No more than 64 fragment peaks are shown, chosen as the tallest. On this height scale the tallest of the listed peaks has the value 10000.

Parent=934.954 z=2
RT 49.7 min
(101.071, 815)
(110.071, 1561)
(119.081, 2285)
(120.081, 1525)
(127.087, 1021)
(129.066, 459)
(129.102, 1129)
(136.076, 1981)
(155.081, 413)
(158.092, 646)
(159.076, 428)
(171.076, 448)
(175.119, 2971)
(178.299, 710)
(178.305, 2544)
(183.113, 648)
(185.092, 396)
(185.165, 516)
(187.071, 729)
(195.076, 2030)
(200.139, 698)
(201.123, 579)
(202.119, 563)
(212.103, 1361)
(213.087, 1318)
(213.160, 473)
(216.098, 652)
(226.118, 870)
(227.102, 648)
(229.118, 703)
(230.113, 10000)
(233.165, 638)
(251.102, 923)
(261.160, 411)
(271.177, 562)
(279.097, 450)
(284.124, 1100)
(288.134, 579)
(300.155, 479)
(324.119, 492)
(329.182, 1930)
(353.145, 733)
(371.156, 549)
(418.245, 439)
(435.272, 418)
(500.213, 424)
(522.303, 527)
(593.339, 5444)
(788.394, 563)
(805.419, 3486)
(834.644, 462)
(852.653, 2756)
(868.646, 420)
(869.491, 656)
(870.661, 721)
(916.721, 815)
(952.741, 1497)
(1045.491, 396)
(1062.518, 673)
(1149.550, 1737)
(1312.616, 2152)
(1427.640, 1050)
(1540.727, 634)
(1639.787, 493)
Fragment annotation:
175.119: y1
435.272: y3
522.303: y4
593.339: y5
805.419: y7
1062.518: y9
1149.550: y10
1312.616: y11
1427.640: y12
1540.727: y13
1639.787: y14
230.113: b2
329.182: b3
158.092: y1-NH3
271.177: y2-NH3
418.245: y3-NH3
788.394: y7-NH3
1045.491: y9-NH3
212.103: b2-H2O
213.087: b2-NH3
202.119: a2
159.076: int AS
185.165: int VL-CO
187.071: int DA
201.123: int LD-CO
213.160: int VL
216.098: int SQ
227.102: int EP
229.118: int LD
233.165: int FL-CO
251.102: int YS
261.160: int FL
279.097: int DY
284.124: int PDA
371.156: int PDAS
101.071: Q immonium
120.081: F immonium
136.076: Y immonium
Top hit: TQVLDYSQEPDASFLR
Certainty: 99%
Lower-ranked matches: none in contention
Mods: none
Theoretical neutral mass: 1867.8952 Da
Share of listed intensity explained: 67%
Bond coverage: 11 of 15
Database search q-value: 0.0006
Protein match: Renin receptor (O3P69_009574, A0AAW0SW69)
Residues whose order the peaks leave open: T1-Q2, Q8-E9, P10-D11, F14-L15

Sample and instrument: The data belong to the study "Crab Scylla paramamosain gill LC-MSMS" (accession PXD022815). The sample derives from Scylla paramamosain. Cleavage enzyme: trypsin. Fragmentation was carried out by HCD, with Orbitrap Fusion Lumos as the instrument.